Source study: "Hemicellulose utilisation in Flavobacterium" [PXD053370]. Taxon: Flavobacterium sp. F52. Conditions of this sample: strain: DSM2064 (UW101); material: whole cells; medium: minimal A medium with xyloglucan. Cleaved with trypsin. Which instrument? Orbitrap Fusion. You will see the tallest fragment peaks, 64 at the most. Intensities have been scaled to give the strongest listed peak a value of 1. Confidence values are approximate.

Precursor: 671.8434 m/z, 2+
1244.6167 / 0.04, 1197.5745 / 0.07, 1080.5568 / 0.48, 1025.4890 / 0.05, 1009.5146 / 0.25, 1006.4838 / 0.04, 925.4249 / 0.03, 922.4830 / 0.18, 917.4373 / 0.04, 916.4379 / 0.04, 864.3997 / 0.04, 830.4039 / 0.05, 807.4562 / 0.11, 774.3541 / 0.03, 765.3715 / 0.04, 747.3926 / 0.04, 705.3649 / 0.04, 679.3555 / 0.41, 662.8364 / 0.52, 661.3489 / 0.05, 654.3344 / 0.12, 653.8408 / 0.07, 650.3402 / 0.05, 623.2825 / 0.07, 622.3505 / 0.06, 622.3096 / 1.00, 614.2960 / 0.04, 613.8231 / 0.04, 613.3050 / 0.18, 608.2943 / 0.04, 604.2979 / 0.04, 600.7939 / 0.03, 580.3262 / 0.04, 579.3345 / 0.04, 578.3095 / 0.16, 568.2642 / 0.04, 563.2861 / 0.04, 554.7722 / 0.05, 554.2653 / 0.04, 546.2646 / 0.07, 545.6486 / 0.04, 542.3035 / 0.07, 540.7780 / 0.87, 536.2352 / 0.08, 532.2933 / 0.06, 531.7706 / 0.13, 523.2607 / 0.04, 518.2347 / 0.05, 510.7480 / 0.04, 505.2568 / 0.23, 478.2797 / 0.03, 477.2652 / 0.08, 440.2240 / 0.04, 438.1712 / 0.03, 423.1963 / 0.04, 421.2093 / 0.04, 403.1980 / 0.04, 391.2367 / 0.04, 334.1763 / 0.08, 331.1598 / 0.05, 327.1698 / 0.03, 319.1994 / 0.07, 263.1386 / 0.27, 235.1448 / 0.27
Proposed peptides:
#1 VYASDKTTSATAK: 99%
Modifications: none | Calculated monoisotopic mass: 1341.6776 Da | Error: -4.0 ppm | Backbone bonds with an ion: 9 of 12 | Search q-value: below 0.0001 | From protein: Alpha-D-xyloside xylohydrolase (SAMN02927916_1097, A0ABY0LD85) | Residues: 747-759 | Measured neutral mass: 1341.672 Da | Order not shown by the fragments: S9-A10, T11-K13
Fragment assignments:
a2 235.14
b2 263.14
y3 319.20
int SDK 331.16
b3 334.18
b4-H2O 403.20
b4 421.21
y5 477.27
y10++ 505.26
y11-H2O++ 531.77
b5 536.24
y11++ 540.78
b11-H2O++ 554.27
b11-H2O++ 13C 554.77
y6 578.31
y12-H2O++ 613.31
y12++ 622.31
y7-H2O 661.35
parent-H2O++ 662.84
y7 679.36
b7 765.37
y8 807.46
y9 922.48
b10-H2O 1006.48
y10 1009.51
y11 1080.56